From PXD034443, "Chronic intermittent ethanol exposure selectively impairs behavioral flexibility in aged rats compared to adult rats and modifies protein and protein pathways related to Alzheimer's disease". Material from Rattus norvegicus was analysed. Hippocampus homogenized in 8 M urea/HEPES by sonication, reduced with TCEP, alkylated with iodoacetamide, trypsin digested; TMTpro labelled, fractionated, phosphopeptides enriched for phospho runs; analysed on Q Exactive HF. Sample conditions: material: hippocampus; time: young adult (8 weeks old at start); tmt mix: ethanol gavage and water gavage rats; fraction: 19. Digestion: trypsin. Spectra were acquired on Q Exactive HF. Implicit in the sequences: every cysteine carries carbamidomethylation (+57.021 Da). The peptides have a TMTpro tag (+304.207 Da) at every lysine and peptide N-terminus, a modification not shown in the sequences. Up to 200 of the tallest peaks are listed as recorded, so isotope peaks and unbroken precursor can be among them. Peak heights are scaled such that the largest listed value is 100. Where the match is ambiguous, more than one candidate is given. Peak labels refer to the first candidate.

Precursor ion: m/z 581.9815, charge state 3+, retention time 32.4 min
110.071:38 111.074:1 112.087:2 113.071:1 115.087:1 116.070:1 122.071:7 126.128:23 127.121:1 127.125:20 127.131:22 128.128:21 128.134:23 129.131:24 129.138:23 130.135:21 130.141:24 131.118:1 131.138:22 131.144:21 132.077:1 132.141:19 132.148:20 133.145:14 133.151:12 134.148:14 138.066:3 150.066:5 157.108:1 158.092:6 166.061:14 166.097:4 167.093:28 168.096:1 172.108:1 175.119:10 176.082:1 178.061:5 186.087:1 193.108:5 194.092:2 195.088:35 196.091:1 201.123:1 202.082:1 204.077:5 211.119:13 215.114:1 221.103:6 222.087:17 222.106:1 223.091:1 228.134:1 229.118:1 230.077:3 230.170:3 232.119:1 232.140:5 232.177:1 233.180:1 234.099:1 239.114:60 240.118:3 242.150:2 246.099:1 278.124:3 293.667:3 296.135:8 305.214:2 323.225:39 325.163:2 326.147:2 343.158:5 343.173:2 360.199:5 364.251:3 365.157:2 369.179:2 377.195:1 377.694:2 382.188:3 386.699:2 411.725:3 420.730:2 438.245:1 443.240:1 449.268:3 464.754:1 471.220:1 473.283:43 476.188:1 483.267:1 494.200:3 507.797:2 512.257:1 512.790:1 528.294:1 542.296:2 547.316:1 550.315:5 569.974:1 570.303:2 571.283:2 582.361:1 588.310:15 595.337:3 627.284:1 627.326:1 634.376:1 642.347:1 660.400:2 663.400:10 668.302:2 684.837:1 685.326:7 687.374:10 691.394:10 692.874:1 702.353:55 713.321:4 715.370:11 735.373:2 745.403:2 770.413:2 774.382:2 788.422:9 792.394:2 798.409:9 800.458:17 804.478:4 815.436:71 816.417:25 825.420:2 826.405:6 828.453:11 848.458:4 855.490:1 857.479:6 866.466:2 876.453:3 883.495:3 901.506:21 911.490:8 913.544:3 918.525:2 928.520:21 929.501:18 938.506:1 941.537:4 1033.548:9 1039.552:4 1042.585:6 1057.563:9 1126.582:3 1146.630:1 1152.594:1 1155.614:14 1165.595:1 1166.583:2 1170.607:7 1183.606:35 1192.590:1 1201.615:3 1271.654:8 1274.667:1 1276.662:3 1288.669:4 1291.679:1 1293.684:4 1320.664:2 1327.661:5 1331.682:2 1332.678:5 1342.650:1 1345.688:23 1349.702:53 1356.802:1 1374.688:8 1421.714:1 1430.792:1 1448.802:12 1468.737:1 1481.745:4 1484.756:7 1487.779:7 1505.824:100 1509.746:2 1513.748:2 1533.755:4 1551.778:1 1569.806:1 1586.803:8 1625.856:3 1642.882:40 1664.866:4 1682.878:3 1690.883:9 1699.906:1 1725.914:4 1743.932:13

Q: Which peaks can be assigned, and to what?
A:
175.119 → y1
232.140 → y2
360.199 → y3
473.283 → y4
588.310 → y5
702.353 → y6
815.436 → y7
928.520 → y8
1057.563 → y9
1201.615 → y11
687.374 → b4
816.417 → b5
929.501 → b6
1042.585 → b7
1271.654 → b9
692.874 → b10^2+
1569.806 → b12
157.108 → y1-18
158.092 → y1-17
215.114 → y2-17
343.173 → y3-17
570.303 → y5-18
571.283 → y5-17
685.326 → y6-17
1039.552 → y9-18
1126.582 → y10-18
1183.606 → y11-18
1320.664 → y12-18
798.409 → b5-18
911.490 → b6-18
512.790 → b7-18^2+
627.326 → b9-18^2+
788.422 → a5
901.506 → a6
1743.932 → prec
343.158 → IND internal
471.220 → NDLQ internal
110.071 → immonium H
112.087 → immonium R-17
305.214 → intact tag
126.128 → reporter ion
127.121 → reporter ion
127.125 → reporter ion
127.131 → reporter ion
128.128 → reporter ion
128.134 → reporter ion
129.131 → reporter ion
129.138 → reporter ion
130.135 → reporter ion
130.141 → reporter ion
131.138 → reporter ion
131.144 → reporter ion
132.141 → reporter ion
132.148 → reporter ion
133.145 → reporter ion
133.151 → reporter ion
134.148 → reporter ion
111.074 → immonium H isotope

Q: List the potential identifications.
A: THGSEIINDLQGR
Certainty: 0.99
Other candidates: none

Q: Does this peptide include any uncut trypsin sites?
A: No site was missed.